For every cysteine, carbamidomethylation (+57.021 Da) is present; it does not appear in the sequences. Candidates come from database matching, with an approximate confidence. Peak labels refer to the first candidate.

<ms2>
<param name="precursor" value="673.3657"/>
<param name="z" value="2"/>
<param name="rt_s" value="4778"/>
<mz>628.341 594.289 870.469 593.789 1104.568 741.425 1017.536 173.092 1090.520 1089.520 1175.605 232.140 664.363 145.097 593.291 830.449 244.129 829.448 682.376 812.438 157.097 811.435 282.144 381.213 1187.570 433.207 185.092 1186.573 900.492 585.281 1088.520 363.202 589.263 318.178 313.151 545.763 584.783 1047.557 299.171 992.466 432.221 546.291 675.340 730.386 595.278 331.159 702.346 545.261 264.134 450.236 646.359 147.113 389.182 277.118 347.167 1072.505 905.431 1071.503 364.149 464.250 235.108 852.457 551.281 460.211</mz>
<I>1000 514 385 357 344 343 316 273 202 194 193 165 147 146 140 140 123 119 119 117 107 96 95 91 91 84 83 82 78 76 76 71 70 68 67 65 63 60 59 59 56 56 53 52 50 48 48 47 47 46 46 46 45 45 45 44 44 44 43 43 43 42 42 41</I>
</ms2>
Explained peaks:
282.144  b(3)-NH3
299.171  b(3)
664.363  p-H2O(2+)
730.386  b(7)
900.492  y(8)
1047.557  y(9)
Plausible peptides:
* QGLFGLNEAQLR - 0.90
Modifications: none
Formula: C59H96N18O18
Monoisotopic mass: 1344.7150 Da
Error: +1.4 ppm
Share of listed intensity explained: 6%
Bond coverage: 3 of 11
From protein: Zinc finger CCCH-type containing, antiviral 1 like (ZC3HAV1L, A0A3Q1M007)
Order taken from the database: Q1-L3, G5-N7, E8-R12
Probably co-isolated: TAASFELPALDGR [z=2] - b(2) 173.092, y(2) 232.140, b(3) 244.129, b(4) 331.159, y(3) 347.167, y(6) 628.341, y(7) 741.425, y(8) 870.469, y(9) 1017.536, y(10) 1104.568, y(11) 1175.605

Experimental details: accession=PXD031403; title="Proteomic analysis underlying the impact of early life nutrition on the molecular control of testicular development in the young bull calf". The sample derives from Bos taurus. For digestion, trypsin was used. Data were collected with HCD fragmentation on Q Exactive.